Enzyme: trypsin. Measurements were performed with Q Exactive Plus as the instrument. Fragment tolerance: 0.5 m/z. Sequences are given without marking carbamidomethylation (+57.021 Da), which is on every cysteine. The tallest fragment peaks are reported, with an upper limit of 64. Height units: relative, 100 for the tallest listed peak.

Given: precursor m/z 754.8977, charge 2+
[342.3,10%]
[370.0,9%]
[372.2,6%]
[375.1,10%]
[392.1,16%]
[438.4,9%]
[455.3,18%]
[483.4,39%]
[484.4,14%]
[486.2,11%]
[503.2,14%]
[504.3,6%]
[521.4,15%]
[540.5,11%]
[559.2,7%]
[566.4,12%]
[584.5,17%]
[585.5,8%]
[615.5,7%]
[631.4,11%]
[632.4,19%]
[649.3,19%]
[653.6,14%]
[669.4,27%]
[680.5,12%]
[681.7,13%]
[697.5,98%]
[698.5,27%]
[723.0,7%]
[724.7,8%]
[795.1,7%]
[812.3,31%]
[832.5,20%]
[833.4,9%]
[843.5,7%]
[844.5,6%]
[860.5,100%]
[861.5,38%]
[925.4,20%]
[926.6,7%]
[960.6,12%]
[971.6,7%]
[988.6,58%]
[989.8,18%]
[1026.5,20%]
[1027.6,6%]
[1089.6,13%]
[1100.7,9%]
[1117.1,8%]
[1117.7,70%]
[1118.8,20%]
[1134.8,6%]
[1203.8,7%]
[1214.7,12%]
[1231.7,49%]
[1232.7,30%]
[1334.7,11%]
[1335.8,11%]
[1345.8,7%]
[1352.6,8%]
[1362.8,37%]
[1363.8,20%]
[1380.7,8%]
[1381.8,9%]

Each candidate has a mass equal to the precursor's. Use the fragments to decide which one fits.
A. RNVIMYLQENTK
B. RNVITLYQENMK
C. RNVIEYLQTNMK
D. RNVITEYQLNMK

B: RNVITLYQENMK.

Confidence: 99%
Peak identities: 342.3 = a3, 375.1 = y3-NH3, 392.1 = y3, 455.3 = a4, 483.4 = b4, 484.4 = b4 iso1, 503.2 = y4-H2O, 521.4 = y4, 566.4 = b5-H2O, 584.5 = b5, 585.5 = b5 iso1, 631.4 = y5-H2O, 649.3 = y5, 669.4 = a6, 680.5 = b6-NH3, 697.5 = b6, 698.5 = b6 iso1, 812.3 = y6, 843.5 = b7-NH3, 860.5 = b7, 861.5 = b7 iso1, 925.4 = y7, 960.6 = a8, 971.6 = b8-NH3, 988.6 = b8, 989.8 = b8 iso1, 1026.5 = y8, 1027.6 = y8 iso1, 1089.6 = a9, 1117.7 = b9, 1118.8 = b9 iso1, 1203.8 = a10, 1214.7 = b10-NH3, 1231.7 = b10, 1232.7 = b10 iso1, 1334.7 = y11-H2O or a11, 1345.8 = b11-NH3, 1352.6 = y11, 1362.8 = b11, 1363.8 = b11 iso1